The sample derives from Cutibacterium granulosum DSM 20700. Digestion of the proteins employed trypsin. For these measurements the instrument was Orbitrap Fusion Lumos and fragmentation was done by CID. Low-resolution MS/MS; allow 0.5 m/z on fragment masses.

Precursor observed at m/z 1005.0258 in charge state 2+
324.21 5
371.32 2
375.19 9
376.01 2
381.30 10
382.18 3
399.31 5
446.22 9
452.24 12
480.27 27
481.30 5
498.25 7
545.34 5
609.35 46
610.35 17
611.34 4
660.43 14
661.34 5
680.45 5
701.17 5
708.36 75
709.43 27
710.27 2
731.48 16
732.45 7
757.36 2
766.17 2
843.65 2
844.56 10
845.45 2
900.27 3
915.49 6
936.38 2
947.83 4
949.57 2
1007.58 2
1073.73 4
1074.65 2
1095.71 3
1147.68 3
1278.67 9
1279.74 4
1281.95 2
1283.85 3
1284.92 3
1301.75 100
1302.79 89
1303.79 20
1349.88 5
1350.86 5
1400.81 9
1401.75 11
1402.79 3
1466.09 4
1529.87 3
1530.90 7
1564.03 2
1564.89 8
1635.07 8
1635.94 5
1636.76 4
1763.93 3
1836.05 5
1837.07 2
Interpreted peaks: 324.21: b3, 375.19: y3, 376.01: y3 isotope, 381.30: b4, 382.18: b4 isotope, 446.22: y4, 452.24: a5, 480.27: b5, 481.30: b5 isotope, 545.34: y5, 609.35: b6, 610.35: b6 isotope, 660.43: y6, 661.34: y6 isotope, 680.45: a7, 701.17: y14(2+), 708.36: b7, 709.43: b7 isotope, 731.48: y7, 732.45: y7 isotope, 843.65: y17(2+), 844.56: y8, 845.45: y8 isotope, 900.27: y18(2+), 915.49: y9, 936.38: b9, 949.57: y19(2+), 1007.58: b10, 1073.73: y11, 1074.65: y11 isotope, 1147.68: b12-18, 1278.67: b13, 1279.74: b13 isotope, 1283.85: y13-18, 1301.75: y13, 1302.79: y13 isotope, 1349.88: b14, 1350.86: b14 isotope, 1400.81: y14, 1529.87: y15, 1564.03: b16, 1635.07: b17, 1635.94: b17 isotope, 1763.93: b18
Possible peptides:
- (pyro)-QVLGVEVPMASAIADVAEAR, probability 0.99
Elemental formula: C87H145N23O29S
Monoisotopic mass: 2008.0299 Da
Error: +3.5 ppm
Bond coverage: 17 of 19
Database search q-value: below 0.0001
Order not fixed by the main ion series: P8-M9, A19-R20